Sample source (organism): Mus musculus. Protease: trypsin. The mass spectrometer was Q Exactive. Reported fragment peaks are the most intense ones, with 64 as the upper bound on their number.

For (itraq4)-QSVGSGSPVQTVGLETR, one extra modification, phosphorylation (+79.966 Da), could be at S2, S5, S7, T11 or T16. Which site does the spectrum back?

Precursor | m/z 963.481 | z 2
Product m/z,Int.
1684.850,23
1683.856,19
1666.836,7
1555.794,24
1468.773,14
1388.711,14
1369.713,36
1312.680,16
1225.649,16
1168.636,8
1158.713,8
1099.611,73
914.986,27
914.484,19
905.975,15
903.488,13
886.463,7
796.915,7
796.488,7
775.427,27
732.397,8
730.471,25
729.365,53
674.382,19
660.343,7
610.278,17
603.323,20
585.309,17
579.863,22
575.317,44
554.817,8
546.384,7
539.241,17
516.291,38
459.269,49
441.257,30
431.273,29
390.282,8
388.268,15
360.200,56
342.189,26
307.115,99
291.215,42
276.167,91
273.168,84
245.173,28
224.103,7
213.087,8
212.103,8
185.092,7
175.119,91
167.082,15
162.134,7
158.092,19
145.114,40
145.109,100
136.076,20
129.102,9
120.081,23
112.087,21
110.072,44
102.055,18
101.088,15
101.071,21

The site that agrees with b5+ at 603.323 and b6+ at 660.343 is S7 and not S5. Evidence: y7+ at 775.427, y8+ at 903.488 and y10+ at 1099.611. Fits S7. Does not fit T11. Ion evidence (b2+ at 360.200, b3+ at 459.269 and b4+ at 516.291) fits S7, not S2. (itraq4)-QSVGSGS(ph)PVQTVGLETR, modified at S7.

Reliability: very high, 99%
Explained peaks:
145.109  tag ion
175.119  y1+
276.167  y2+
273.168  b1+
1099.611  y10+
360.200  b2+
729.365  b7-H3PO4+
459.269  b3+
575.317  y5+
516.291  b4+
1369.713  y14-H3PO4+
441.257  b3-H2O+
431.273  a3+
245.173  a1+
914.986  precursor-H3PO4++ M+1
775.427  y7+
342.189  b2-H2O+
1555.794  y16-H3PO4+
101.071  Q immonium
112.087  R-NH3 immonium
603.323  b5+
158.092  y1-NH3+
914.484  precursor-H3PO4++
674.382  y6+
102.055  E immonium
585.309  b5-H2O+
1225.649  y12-H3PO4+
1312.680  y13-H3PO4+
1468.773  y15-H3PO4+
903.488  y8+
1168.636  y11-H3PO4+
886.463  y8-NH3+
660.343  b6+